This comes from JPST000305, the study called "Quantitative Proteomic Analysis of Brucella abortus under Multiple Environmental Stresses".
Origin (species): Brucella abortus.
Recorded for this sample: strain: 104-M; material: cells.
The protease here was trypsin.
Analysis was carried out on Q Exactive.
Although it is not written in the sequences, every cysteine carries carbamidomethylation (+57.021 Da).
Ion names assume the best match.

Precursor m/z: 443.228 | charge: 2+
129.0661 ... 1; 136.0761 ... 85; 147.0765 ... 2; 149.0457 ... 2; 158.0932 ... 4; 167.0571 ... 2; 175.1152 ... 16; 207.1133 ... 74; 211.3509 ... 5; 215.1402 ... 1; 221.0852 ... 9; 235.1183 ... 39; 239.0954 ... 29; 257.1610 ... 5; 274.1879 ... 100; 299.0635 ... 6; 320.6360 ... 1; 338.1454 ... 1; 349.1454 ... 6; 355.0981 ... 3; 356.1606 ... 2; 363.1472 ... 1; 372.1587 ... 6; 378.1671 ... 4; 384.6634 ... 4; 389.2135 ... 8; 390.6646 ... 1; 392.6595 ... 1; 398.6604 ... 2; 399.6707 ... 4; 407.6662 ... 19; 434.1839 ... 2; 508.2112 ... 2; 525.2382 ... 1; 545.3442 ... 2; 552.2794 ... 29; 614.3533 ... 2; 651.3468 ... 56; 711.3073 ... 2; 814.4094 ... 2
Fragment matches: y2 274.1879 | Y immonium 136.0761 | a2 207.1133 | y5 651.3468 | y4 552.2794 | y3 389.2135 | y2-NH3 257.1610 | y1-NH3 158.0932 | VYD internal 378.1671 | y6 814.4094
Candidates:
1) AYVYDVR, probability 99%
Modified residues: none
Elemental formula: C41H60N10O12
Monoisotopic mass: 884.4392 Da
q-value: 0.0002
Protein match: Transcription termination/antitermination protein NusA (nusA, Q57AA2)
Taxon: Brucella abortus
Observed mass: 884.441 Da